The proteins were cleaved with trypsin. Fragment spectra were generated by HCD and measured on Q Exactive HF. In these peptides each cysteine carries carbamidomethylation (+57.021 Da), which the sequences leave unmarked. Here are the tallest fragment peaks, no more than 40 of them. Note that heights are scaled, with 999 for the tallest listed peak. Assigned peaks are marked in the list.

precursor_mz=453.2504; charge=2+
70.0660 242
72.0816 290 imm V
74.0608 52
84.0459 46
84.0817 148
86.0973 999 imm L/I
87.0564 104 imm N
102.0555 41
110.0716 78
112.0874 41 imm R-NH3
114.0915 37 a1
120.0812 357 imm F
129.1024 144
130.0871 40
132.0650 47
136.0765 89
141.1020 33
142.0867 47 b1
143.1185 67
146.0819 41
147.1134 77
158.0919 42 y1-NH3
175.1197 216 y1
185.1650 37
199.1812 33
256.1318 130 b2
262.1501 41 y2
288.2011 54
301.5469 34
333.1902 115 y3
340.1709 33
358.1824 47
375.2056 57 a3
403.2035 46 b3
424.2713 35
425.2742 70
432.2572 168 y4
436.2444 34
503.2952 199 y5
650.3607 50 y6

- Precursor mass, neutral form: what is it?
  With 1.00728 as the proton mass, (m/z − 1.00728) × 2 = 904.486 Da.

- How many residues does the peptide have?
  The peptide has 8 residues.

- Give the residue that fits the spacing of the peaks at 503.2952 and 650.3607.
  Gap: 147.0655 | Match: phenylalanine (F) | Residue mass: 147.0684

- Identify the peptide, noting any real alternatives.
  (fo)-LNFAVASR
Conf.: 0.90

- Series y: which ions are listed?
  y1, y2, y3, y4, y5 and y6.

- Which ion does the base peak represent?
  Peak m/z 86.0973 -> imm L/I: the immonium ion of leucine or isoleucine.

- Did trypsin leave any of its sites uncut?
  No, none.

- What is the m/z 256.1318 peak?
  m/z 256.1318 = b2; the first 2 residues (LN), charge 1+.